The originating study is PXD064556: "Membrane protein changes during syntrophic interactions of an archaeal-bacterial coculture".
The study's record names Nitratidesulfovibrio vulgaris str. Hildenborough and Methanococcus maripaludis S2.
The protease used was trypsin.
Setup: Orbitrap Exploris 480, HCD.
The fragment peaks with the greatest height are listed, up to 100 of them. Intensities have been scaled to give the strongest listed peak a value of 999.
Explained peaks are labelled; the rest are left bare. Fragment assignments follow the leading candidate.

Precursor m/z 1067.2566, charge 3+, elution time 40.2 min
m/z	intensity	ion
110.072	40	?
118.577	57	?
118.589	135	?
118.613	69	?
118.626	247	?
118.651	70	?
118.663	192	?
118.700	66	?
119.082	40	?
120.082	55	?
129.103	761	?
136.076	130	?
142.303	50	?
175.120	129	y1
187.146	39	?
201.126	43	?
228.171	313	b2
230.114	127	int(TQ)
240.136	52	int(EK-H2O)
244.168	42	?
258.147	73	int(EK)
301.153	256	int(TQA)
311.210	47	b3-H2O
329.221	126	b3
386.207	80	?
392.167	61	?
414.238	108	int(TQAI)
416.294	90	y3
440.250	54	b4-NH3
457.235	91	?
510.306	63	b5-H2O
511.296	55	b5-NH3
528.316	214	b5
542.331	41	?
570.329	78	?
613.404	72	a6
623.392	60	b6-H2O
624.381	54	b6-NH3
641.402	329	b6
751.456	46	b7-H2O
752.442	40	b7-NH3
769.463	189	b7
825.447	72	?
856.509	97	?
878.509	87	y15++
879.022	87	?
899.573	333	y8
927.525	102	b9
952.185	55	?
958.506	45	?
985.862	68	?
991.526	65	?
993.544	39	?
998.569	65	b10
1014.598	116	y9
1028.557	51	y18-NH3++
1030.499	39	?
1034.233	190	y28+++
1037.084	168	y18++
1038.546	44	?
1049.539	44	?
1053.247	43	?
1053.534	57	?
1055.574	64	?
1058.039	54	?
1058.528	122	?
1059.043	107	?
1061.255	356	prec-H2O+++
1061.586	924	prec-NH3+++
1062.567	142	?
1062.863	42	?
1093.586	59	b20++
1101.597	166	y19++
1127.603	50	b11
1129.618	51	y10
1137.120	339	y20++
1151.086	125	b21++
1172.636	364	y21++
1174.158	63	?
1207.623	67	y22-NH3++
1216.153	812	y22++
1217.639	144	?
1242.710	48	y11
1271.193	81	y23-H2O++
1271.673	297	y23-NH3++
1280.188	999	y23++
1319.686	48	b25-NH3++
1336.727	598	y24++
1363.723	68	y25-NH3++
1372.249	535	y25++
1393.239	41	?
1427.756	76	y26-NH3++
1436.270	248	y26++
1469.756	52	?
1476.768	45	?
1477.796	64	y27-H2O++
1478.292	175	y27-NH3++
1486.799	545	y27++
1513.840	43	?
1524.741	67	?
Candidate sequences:
- VKTQAIQSAAESTEMLLRIDDVIAAEKLR (confidence 0.99)
PTMs: none | Chemical formula: C137H239N39O46S | Share of listed intensity explained: 72% | Backbone bonds with an ion: 18 of 28 | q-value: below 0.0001 | Neutral mass: 3198.748 Da